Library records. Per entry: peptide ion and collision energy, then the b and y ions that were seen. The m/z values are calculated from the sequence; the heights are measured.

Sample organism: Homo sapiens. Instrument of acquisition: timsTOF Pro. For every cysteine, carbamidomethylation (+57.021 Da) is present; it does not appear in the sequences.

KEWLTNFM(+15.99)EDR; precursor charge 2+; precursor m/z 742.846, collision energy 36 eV
	{290.146, 100} = y2
	{419.188, 73} = y3
	{444.224, 86} = b3
	{557.308, 52} = b4
	{566.224, 32} = y4
	{713.292, 41} = y5
	{827.335, 63} = y6
	{919.467, 27} = b7
	{928.383, 53} = y7
	{1041.467, 56} = y8
	{1227.546, 77} = y9
	{1356.589, 42} = y10

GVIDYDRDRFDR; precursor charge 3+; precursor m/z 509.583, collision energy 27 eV
	{290.146, 26} = y2
	{297.161, 91} = y4 2+
	{354.675, 65} = y5 2+
	{385.208, 36} = b4
	{432.725, 83} = y6 2+
	{437.214, 51} = y3
	{467.717, 57} = b8 2+
	{545.767, 35} = b9 2+
	{571.771, 48} = y8 2+
	{593.315, 6} = y4
	{619.302, 20} = b10 2+
	{629.284, 91} = y9 2+
	{663.298, 29} = b6
	{676.815, 19} = b11 2+
	{685.826, 100} = y10 2+
	{934.427, 21} = b8

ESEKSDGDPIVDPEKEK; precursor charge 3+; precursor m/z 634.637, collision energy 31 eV
	{217.082, 29} = b2
	{276.155, 48} = y2
	{315.676, 48} = y5 2+
	{404.250, 18} = y3
	{422.724, 60} = y7 2+
	{473.193, 15} = b9 2+
	{474.219, 7} = b4
	{479.266, 30} = y8 2+
	{527.793, 94} = y9 2+
	{533.293, 23} = y4
	{561.251, 7} = b5
	{630.346, 76} = y5
	{671.330, 26} = y12 2+
	{676.278, 15} = b6
	{733.300, 6} = b7
	{745.373, 15} = y6
	{778.894, 45} = y14 2+
	{843.415, 16} = y15 2+
	{844.441, 100} = y7
	{848.327, 32} = b8
	{878.400, 42} = b16 2+
	{945.380, 6} = b9
	{957.525, 28} = y8
	{1054.578, 45} = y9
	{1058.464, 14} = b10